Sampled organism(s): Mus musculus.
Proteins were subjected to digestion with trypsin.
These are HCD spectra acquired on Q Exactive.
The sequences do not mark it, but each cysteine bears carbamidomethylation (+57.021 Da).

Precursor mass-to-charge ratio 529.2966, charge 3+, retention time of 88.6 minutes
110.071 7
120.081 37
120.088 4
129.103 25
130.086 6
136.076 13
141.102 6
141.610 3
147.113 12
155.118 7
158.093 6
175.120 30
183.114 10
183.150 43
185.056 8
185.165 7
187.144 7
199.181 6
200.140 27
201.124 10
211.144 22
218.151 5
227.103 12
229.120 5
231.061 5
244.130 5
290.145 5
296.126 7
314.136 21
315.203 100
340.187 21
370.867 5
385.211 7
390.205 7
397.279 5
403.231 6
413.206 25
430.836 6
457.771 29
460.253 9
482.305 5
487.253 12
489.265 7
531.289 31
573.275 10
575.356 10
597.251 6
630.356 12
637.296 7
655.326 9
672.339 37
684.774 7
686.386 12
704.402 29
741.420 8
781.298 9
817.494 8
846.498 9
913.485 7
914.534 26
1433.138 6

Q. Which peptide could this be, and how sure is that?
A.
  KMPESVPLEFIPAK [0.99]

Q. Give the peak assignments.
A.
120.081,imm F
129.103,y1-H2O
130.086,y1-NH3
147.113,y1
200.140,y2-H2O
201.124,y2-NH3
218.151,y2
296.126,int. PES-H2O
314.136,int. PES
315.203,y3
340.187,int. PLE
390.205,int. LEF
413.206,int. PESV
457.771,y8++
487.253,int. PLEF
573.275,b5
575.356,y5
672.339,b6
686.386,y6-H2O
704.402,y6
817.494,y7
914.534,y8

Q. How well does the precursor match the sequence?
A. A theoretical m/z of 529.2935 puts the error at +5.9 ppm.

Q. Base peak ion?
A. Assignment for m/z 315.203: y3, i.e. the last 3 residues (PAK), charge 1+.

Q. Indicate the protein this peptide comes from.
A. Nucleolar complex protein 4 homolog (Noc4l, Q8BHY2), residues 486 to 499.

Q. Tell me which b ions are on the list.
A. b5 and b6.